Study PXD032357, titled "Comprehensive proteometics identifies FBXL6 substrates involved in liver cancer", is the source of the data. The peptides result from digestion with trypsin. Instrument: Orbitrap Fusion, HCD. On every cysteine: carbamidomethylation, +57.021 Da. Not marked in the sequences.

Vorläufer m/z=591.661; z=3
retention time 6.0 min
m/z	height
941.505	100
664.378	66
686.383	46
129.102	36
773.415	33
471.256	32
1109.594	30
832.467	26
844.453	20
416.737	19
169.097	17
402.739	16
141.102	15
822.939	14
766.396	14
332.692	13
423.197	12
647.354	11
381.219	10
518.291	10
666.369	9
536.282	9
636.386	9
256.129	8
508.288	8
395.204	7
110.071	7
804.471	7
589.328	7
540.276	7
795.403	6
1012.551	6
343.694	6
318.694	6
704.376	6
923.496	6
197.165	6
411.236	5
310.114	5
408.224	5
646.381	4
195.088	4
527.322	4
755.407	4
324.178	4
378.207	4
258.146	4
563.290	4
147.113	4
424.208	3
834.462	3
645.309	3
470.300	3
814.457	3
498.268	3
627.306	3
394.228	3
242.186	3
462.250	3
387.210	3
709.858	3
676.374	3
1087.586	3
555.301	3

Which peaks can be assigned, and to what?
y1 +K: 147.113
y3 +K[GG]E: 518.291
y4 +A: 589.328
y5 +P: 686.383
y5^2: 343.694
y6 +S: 773.415
y6^2: 387.210
y7 +A: 844.453
y8 +P: 941.505
y8^2: 471.256
y9 +A: 1012.551
y10 +P: 1109.594
y10^2: 555.301
y13^2 +DGH: 709.858
y14^2 +L: 766.396
y15^2 +L: 822.939
b2 +KL: 242.186
b4 +LD: 470.300
b5 +G: 527.322
b6 +H: 664.378
b6^2: 332.692
b7^2 +P: 381.219
b8 +A: 832.467
b8^2: 416.737
b11 +PAS: 1087.586
y1-18: 129.102
y2-18: 258.146
y6-18: 755.407
y6-18^2: 378.207
y8-18: 923.496
y8-18^2: 462.250
b6-17: 647.354
b6-17^2: 324.178
b8-18: 814.457
b8-17^2: 408.224
a6: 636.386
a8: 804.471
int PA-28: 141.102
int PA: 169.097
int GH: 195.088
int PAS: 256.129
int DGH: 310.114
int PAK[GG]: 411.236
int LDGH: 423.197
int SPAK[GG]: 498.268
int PAK[GG]E: 540.276
immonium H: 110.071

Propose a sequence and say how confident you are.
KLLDGHPAPASPAK[GG]EK
Match probability: 99%

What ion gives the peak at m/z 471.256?
The m/z 471.256 peak is y8^2, meaning the last 8 residues (PASPAKEK), charge 2+.

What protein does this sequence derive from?
Transmembrane protein 176B (Tmem176b, Q9R1Q6), residues 243 to 258.